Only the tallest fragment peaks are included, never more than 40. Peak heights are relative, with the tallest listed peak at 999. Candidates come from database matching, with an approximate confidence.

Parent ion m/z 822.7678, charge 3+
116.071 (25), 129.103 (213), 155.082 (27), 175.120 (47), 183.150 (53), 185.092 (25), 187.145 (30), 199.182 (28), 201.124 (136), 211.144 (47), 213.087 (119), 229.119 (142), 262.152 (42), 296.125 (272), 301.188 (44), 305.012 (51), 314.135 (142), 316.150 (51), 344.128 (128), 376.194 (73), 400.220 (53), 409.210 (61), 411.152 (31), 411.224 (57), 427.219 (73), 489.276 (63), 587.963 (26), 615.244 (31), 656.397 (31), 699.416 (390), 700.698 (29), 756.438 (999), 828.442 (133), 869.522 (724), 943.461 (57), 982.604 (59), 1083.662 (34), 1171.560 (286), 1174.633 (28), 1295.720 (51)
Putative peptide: VESLKVGDPMDPDTIIGPLINSR, 99%
PTMs: none; Bond coverage: 14 of 22; Source protein: Benzaldehyde dehydrogenase YfmT (yfmT, O06478); Residues: 311-333; Stretches of unproven order: V1-E2, L4-V6, G7-D8, P9-D11, P12-D13, P18-L19
What each peak is: 155.082 int. GP, 175.120 y1, 183.150 int. PL-CO, 185.092 int. DP-CO, 201.124 a2, 211.144 int. PL, 213.087 int. DP, 229.119 b2, 262.152 y2, 296.125 int. PDT-H2O, 314.135 int. PDT, 316.150 b3, 344.128 int. DPM, 376.194 y3, 400.220 int. KVGD, 411.224 b4-H2O, 427.219 int. PDTI, 489.276 y4, 656.397 b6, 699.416 y6, 756.438 y7, 828.442 b8, 869.522 y8, 982.604 y9, 1083.662 y10, 1171.560 b11, 1295.720 y12

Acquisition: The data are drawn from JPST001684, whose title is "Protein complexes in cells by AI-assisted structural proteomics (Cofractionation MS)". In terms of species, the sample is from Bacillus subtilis subsp. subtilis str. 168. Experimental condition: strain: 168. Enzyme used for proteolysis: trypsin. Instrument: Q Exactive.